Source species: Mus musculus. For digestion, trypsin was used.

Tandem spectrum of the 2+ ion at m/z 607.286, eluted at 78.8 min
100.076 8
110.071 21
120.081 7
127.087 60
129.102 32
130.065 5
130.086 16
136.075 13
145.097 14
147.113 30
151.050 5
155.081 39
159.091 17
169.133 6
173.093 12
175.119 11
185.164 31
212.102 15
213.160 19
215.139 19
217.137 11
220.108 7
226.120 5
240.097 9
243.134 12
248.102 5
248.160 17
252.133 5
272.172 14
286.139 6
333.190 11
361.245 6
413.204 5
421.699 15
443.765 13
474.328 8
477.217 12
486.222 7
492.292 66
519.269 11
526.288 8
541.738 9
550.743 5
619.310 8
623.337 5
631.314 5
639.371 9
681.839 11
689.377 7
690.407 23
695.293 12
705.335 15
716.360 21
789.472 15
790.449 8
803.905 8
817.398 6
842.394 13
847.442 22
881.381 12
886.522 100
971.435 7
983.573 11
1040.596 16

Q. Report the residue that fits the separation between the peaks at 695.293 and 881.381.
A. The distance between the peaks is 186.088, which fits the residue mass of tryptophan (W), 186.079.

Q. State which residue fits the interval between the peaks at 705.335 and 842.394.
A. With a residue mass of 137.059, histidine (H) matches the gap of 137.059.

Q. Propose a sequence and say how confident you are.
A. {"LEEHGEWWK": 0.99}

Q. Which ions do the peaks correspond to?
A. {"y1": 147.113, "y2": 333.190, "y3": 519.269, "y5": 705.335, "y6": 842.394, "y6++": 421.699, "y7": 971.435, "y7++": 486.222, "y8++": 550.743, "b2": 243.134, "b6": 695.293, "b7": 881.381, "y1-H2O": 129.102, "y1-NH3": 130.086, "y7-H2O++": 477.217, "y8-H2O++": 541.738, "a2": 215.139, "immonium H": 110.071, "immonium W": 159.091}

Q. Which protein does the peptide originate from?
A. Tyrosine-protein kinase Lyn (Lyn, P25911), residues 93 to 101.

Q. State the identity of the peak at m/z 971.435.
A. m/z 971.435, ion y7, the last 7 residues (EHGEWWK), charge 1+.

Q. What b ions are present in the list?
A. b2, b6 and b7.